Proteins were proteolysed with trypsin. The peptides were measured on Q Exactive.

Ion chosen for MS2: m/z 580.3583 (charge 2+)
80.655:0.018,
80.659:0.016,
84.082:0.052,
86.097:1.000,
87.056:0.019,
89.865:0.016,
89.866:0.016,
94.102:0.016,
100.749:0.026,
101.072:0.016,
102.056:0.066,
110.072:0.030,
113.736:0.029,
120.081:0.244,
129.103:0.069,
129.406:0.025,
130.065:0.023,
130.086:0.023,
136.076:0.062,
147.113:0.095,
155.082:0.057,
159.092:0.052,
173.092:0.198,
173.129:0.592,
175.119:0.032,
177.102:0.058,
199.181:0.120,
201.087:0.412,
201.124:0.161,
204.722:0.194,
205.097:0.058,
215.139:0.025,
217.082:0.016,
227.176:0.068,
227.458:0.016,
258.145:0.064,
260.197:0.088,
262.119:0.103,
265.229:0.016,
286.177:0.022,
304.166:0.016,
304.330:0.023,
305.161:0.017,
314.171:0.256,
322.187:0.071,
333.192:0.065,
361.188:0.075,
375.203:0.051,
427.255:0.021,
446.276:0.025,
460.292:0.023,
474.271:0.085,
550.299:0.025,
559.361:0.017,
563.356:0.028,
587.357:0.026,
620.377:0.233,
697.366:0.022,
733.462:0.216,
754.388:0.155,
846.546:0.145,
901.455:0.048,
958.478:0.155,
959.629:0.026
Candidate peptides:
1. AEILLGGFVIK (very high)
Elemental formula: C56H94N12O14 | Calculated monoisotopic mass: 1158.7012 Da | Share of listed intensity explained: 62%
Fragment annotation: [(147.11, "y_1"), (260.20, "y_2"), (563.36, "y_5"), (620.38, "y_6"), (733.46, "y_7"), (846.55, "y_8"), (959.63, "y_9"), (201.09, "b_2"), (314.17, "b_3"), (427.26, "b_4"), (129.10, "y_1-H2O"), (130.09, "y_1-NH3"), (173.09, "a_2"), (286.18, "a_3"), (177.10, "internal GF-CO"), (199.18, "internal IL-CO"), (205.10, "internal GF"), (227.18, "internal IL"), (262.12, "internal GGF"), (304.17, "internal GFV"), (361.19, "internal GGFV"), (375.20, "internal LGGF"), (84.08, "imm K-NH3"), (86.10, "imm L/I"), (102.06, "imm E"), (120.08, "imm F")]